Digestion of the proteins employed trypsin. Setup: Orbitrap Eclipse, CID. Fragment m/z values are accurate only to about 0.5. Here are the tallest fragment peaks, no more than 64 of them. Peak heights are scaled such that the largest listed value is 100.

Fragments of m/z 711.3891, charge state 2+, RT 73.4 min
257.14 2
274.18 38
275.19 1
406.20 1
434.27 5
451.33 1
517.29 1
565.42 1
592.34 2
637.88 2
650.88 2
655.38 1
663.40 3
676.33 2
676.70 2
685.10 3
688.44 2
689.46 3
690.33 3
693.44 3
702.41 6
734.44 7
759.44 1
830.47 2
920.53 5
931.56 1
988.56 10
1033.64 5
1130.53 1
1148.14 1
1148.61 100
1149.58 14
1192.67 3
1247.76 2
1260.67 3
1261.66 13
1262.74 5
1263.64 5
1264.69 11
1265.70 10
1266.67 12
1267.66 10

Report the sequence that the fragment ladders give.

The neutral mass calculated from the precursor m/z 711.3891 and charge 2+ is 1420.764 Da.

b series, reading in from the N-terminus, initial value a proton (1.007):
b1 434.27: +433.26 = E with the terminal +304.21
b3 592.34: +158.07 = a gap that may be A + S, or G + T (this step gives no order)
b4 663.40: +71.06 = A
b5 734.44: +71.04 = A
b6 920.53: +186.09 = W
b7 1033.64: +113.11 = L/I
b8 1148.61: +114.97 = D
b9 1247.76: +99.15 = V
Remainder from the last b ion to MH+ minus water: 156.00 = R

Partial sequence: (tmtpro)-E[gap 158.07]AAWLDVR. Read L as L or I.

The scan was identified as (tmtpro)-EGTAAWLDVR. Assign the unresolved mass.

158.07: GT, 158.069 by calculation
Total: 1420.764 Da calculated, 1420.764 Da from the precursor.

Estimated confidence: 99%
Fragment assignments: 274.18 [y2], 434.27 [b1], 592.34 [b3], 663.40 [b4], 702.41 [p-18^2], 734.44 [b5], 920.53 [b6], 988.56 [y9], 1033.64 [b7], 1148.61 [b8], 1149.58 [b8 M+1], 1247.76 [b9]